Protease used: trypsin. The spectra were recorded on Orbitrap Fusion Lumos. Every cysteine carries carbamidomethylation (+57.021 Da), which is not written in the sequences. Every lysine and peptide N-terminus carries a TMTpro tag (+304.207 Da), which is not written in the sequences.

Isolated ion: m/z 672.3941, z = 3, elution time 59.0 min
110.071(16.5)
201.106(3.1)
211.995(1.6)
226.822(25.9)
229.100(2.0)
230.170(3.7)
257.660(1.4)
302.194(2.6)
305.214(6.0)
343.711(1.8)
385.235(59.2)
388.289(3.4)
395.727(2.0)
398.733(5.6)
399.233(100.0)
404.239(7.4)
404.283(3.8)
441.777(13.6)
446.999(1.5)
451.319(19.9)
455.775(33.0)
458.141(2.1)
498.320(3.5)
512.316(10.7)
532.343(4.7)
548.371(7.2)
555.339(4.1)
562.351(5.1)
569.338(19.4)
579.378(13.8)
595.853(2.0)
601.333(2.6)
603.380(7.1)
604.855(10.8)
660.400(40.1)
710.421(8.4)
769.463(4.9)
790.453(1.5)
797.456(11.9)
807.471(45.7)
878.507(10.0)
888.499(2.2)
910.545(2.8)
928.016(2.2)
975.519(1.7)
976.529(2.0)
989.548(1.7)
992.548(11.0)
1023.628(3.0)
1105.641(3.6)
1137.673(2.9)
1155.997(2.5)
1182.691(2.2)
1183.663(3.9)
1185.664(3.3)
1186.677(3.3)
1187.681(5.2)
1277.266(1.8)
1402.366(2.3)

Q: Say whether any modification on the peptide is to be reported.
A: No modification to report.

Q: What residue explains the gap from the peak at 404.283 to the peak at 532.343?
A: The peaks are 128.060 apart, matching glutamine (Q) with residue mass 128.059.

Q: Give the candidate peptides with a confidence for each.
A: VQAGHLINAPMQK
ID confidence: very high

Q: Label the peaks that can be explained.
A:
y1	451.319
y2	579.378
y3	710.421
y4	807.471
y4^2	404.239
y5	878.507
y6	992.548
y7	1105.641
b1	404.283
b2	532.343
b3	603.380
b4	660.400
b5	797.456
b5^2	399.233
b6	910.545
b6^2	455.775
b7	1023.628
b7^2	512.316
b8	1137.673
b8^2	569.338
b9^2	604.855
y2-17	562.351
y4-17^2	395.727
y6-17	975.519
b9-18^2	595.853
a5	769.463
int PM-28	201.106
int PM	229.100
imm. H	110.071
intact tag	305.214
y6-17 M+1	976.529

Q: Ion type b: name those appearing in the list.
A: b1, b2, b3, b4, b5, b6, b7, b8 and b9.